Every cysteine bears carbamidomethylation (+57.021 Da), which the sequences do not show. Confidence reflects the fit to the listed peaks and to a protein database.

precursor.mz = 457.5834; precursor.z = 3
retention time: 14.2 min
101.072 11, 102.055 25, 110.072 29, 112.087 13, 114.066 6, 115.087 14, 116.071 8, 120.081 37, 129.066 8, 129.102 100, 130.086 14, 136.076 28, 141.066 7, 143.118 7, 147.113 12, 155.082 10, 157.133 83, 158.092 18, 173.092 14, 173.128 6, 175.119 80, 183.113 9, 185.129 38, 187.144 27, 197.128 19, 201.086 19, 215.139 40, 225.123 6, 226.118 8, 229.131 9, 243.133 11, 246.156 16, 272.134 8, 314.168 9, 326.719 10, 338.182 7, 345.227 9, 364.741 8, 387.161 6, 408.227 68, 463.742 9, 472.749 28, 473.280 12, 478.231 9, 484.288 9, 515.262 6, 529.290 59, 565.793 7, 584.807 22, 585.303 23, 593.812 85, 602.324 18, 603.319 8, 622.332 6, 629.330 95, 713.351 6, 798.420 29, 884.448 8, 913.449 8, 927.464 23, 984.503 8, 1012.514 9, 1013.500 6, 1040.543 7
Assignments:
101.072,Q immonium
102.055,E immonium
112.087,R-17 immonium
157.133,a2
158.092,y1-17
173.092,int. AE-28
175.119,y1
185.129,b2
201.086,int. AE
215.139,int. EL-28
225.123,int. EL-18
229.131,y2-17
243.133,int. EL
246.156,y2
314.168,b3
345.227,y3
408.227,y7^2
463.742,y8-18^2
472.749,y8^2
473.280,y4
529.290,y9^2
584.807,y10-18^2
585.303,y5-17
593.812,y10^2
602.324,y5
629.330,y11^2
798.420,y7-17
927.464,y8-17
1040.543,y9-17
Possible peptides:
1. LAELEGREQVAR (confidence 0.99)
Mods: none | Molecular formula: C57H99N19O20 | Intensity explained: 65% | Bonds covered: 10 of 11 | Stretches of unproven order: G6-R7

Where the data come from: The biological source of the sample is Homo sapiens. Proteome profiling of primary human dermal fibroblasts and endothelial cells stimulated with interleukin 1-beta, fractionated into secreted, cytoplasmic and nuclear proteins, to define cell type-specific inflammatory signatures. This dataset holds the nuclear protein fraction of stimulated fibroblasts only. Experimental condition: material: fibroblast cells; treatment: interleukin 1-beta; extract: nuclear protein fraction; method: data-dependent LC-MS/MS, Q Exactive, label-free. Cleavage enzyme: trypsin. Fragmentation technique: HCD.